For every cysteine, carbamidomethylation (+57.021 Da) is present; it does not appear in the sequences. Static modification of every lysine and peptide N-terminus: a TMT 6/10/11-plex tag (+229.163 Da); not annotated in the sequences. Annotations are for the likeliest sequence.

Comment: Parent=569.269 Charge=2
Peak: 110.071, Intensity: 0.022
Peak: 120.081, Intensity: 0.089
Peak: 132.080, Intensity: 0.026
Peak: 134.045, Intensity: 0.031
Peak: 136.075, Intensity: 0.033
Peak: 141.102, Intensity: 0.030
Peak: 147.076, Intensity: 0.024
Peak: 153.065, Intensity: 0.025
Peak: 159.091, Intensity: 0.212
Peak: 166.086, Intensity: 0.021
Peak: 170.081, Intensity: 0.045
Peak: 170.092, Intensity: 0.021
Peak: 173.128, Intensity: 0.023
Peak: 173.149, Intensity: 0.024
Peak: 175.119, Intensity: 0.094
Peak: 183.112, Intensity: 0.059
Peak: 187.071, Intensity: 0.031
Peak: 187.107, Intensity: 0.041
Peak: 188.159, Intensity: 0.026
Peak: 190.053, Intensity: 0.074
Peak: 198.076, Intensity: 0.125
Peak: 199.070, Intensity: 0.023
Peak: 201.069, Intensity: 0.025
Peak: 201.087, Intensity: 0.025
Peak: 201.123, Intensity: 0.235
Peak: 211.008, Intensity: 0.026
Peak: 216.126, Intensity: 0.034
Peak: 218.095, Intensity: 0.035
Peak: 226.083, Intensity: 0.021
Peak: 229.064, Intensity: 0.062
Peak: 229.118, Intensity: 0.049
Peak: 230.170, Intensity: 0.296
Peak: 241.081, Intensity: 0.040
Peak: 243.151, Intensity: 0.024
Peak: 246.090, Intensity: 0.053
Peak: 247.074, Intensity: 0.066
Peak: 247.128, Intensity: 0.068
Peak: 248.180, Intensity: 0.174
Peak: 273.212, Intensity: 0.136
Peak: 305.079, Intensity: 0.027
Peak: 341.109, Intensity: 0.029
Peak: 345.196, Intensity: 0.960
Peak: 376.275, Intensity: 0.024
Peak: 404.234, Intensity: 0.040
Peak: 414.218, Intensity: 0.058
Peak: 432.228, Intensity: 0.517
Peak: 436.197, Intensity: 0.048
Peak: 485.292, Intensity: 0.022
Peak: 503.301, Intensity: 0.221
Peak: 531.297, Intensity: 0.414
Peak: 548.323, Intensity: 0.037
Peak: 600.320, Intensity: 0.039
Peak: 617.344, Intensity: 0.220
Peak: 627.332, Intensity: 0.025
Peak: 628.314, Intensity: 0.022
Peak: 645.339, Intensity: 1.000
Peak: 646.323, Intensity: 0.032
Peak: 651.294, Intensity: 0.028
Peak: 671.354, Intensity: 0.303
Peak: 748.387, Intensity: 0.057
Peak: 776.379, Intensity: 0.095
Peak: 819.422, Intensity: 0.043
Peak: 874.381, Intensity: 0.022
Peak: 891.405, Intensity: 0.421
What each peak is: 134.045 (y1), 187.107 (internal-SV), 218.095 (internal-NM-CO), 229.118 (y2-H2O), 230.170 (tag ion), 246.090 (internal-NM), 247.074 (internal-MD), 247.128 (y2), 345.196 (b1), 404.234 (a2), 414.218 (b2-H2O), 432.228 (b2), 503.301 (a3), 531.297 (b3), 617.344 (a4), 627.332 (b4-H2O), 628.314 (b4-NH3), 645.339 (b4), 748.387 (a5), 776.379 (b5), 874.381 (b6-NH3), 891.405 (b6)
Match: N[Deamidated]SVNMDLD 99%
Modifications: deamidation on N1
Monoisotopic mass: 1136.5222 Da
Explained intensity: 66%
Cleavages seen: 7 of 7
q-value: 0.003
Taxon: Homo sapiens
Residues whose order the peaks leave open: none

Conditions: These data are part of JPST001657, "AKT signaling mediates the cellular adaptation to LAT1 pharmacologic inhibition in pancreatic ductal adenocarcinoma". Sampled organism(s): Homo sapiens. Sample conditions: strain: MIA PaCa-2; material: cells. Proteins were cut into peptides with trypsin. Note that the instrument was Q Exactive.